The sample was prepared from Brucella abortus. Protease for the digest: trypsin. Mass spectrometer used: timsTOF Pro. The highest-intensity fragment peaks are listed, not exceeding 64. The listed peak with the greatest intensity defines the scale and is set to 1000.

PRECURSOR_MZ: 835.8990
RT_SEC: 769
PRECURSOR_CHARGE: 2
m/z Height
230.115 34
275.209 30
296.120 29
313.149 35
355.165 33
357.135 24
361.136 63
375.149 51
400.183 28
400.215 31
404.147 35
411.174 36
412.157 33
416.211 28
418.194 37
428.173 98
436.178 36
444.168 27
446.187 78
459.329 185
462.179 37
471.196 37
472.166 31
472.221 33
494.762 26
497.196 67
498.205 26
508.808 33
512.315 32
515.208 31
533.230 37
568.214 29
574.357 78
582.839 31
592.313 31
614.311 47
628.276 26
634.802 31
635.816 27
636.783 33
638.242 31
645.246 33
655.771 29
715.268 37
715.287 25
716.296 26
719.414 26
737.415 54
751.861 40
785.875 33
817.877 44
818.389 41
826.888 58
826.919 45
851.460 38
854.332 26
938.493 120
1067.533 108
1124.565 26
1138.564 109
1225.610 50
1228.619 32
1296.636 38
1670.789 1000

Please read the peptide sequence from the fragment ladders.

A neutral mass of 1669.783 Da follows from the precursor at m/z 835.8990 with charge 2+.

y-ion ladder, read starting at the C-terminus, from H2O plus a proton (19.018):
y2 275.209: +256.191 = a gap consistent with K + K
y4 459.329: +184.120 = a gap that fits A + L/I (order open)
y5 574.357: +115.028 = D
y6 737.415: +163.058 = Y
y7 851.460: +114.045 = N
y8 938.493: +87.033 = S
y9 1067.533: +129.040 = E
y10 1138.564: +71.031 = A
y11 1225.610: +87.046 = S
y12 1296.636: +71.026 = A
Step from the last y ion to MH+: 374.15 = a stretch of undetermined residues

b ions in order from the N-terminus, measured from a proton (1.007):
b? 375.149: +374.142 = a stretch of undetermined residues
b? 446.187: +71.038 = A
b? 533.230: +87.043 = S

These singly charged ions give only part of the sequence: <gap 374.142>ASAESNYD<gap 184.120><gap 256.191>.

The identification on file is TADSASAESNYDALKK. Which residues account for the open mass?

Gap 374.142 -> TADS (374.144)
Gap 184.120 -> AL (184.121)
Gap 256.191 -> KK (256.190)
Calculated mass 1669.780 Da; observed 1669.783 Da.

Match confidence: 0.99
Fragment matches: prec at 1670.789, y_4 at 459.329, y_8 at 938.493, y_10 at 1138.564, y_9 at 1067.533, b_5-H2O at 428.173, y_5 at 574.357, b_5 at 446.187, int DSAS at 361.136, prec-H2O²⁺ at 826.888, y_6 at 737.415, b_4 at 375.149, y_11 at 1225.610, y_7 at 851.460, y_12 at 1296.636, b_6 at 533.230, a_5 at 418.194, int ASA at 230.115, b_6-H2O at 515.208, y_2 at 275.209, y_6-H2O at 719.414, b_8-H2O at 715.287, b_4-H2O at 357.135